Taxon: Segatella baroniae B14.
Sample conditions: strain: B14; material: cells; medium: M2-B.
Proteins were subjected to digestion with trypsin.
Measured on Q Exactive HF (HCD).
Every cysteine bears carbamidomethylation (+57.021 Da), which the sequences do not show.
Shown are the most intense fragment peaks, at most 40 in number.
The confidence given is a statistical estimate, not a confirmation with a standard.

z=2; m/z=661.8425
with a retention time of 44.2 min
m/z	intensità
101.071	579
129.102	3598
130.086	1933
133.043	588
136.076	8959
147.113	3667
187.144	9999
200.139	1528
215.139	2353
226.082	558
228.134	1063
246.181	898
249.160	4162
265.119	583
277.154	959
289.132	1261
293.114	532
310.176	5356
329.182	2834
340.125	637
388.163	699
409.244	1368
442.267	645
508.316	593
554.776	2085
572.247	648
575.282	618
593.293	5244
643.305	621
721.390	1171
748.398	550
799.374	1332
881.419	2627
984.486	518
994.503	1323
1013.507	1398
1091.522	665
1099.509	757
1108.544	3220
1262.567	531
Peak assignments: 147.113 [y1 +K] | 310.176 [y2 +Y] | 593.293 [y5 +PAD] | 721.390 [y6 +K] | 881.419 [y7 +C] | 994.503 [y8 +L] | 1108.544 [y9 +N] | 554.776 [y9²⁺] | 215.139 [b2 +TI] | 329.182 [b3 +N] | 442.267 [b4 +L] | 1013.507 [b9] | 129.102 [y1-H2O] | 130.086 [y1-NH3] | 575.282 [y5-H2O] | 1091.522 [y9-NH3] | 187.144 [a2] | 200.139 [internal-IN-CO] | 228.134 [internal-IN] | 289.132 [internal-CK] | 388.163 [internal-NLC] | 133.043 [imm. C(cam)] | 136.076 [imm. Y]
Candidates, best first: {"TINLCKPADYK": "very high"}
Mods: only the fixed ones
Chemical formula: C58H95N15O18S
Precursor error: +0.3 ppm
Backbone bonds with an ion: 7 of 10
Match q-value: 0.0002
Observed mass: 1321.670 Da